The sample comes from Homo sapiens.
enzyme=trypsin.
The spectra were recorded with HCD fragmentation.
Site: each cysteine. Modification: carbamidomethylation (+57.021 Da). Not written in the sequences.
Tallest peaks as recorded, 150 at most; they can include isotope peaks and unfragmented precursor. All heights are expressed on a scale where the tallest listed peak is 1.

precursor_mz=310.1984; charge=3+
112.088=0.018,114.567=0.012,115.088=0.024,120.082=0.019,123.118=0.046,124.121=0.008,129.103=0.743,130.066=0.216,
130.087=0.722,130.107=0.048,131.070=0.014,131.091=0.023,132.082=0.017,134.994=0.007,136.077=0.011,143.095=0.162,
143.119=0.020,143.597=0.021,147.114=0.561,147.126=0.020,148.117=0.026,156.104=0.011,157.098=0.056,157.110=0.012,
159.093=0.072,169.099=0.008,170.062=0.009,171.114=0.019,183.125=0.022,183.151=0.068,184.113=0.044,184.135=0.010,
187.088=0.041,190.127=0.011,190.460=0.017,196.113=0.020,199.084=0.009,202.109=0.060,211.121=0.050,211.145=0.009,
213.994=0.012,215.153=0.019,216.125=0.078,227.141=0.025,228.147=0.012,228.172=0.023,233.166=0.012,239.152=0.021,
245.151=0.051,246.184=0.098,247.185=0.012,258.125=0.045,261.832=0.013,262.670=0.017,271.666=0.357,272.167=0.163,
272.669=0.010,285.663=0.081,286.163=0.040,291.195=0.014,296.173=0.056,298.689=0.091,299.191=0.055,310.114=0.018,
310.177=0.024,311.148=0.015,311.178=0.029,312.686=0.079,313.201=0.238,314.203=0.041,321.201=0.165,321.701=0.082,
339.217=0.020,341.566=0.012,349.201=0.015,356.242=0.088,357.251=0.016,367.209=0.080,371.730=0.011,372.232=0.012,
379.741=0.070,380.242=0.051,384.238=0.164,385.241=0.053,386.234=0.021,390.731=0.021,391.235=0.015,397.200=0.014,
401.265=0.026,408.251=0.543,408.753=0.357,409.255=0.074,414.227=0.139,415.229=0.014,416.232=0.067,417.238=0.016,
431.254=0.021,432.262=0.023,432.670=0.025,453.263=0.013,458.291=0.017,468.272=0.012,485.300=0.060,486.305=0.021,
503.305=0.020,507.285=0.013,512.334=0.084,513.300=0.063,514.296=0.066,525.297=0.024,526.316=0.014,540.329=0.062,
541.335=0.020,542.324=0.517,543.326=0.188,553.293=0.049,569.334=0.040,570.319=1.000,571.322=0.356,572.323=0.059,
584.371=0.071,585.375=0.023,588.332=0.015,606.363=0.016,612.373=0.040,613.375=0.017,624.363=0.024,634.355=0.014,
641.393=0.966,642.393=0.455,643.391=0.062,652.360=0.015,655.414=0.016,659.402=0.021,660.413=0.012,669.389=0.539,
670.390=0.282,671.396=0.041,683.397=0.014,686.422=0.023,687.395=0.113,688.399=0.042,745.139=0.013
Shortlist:
1. LGVRAWVK (secure)
Formula: C44H73N13O9
Mass error: +8.5 ppm
Share of listed intensity explained: 34%
Cleavages seen: 7 of 7
Observed mass: 927.573 Da
Stretches of unproven order: none
Peak assignments: 112.088 = R-NH3 immonium | 129.103 = y1-H2O | 130.087 = y1-NH3 | 130.107 = y1-H2O isotope | 131.091 = y1-NH3 isotope | 143.119 = a2 | 147.114 = y1 | 148.117 = y1 isotope | 159.093 = W immonium | 171.114 = b2 | 228.172 = y2-H2O | 246.184 = y2 | 247.185 = y2 isotope | 313.201 = int(GVR) | 314.203 = int(GVR) isotope | 379.741 = y6++ | 380.242 = y6++ isotope | 384.238 = int(GVRA) | 385.241 = int(GVRA) isotope | 408.251 = y7++ | 408.753 = y7++ isotope | 409.255 = y7++ 2nd isotope | 414.227 = int(RAW) | 415.229 = int(RAW) isotope | 432.262 = y3 | 503.305 = y4 | 513.300 = int(VRAW) | 655.414 = a6 | 659.402 = y5 | 683.397 = b6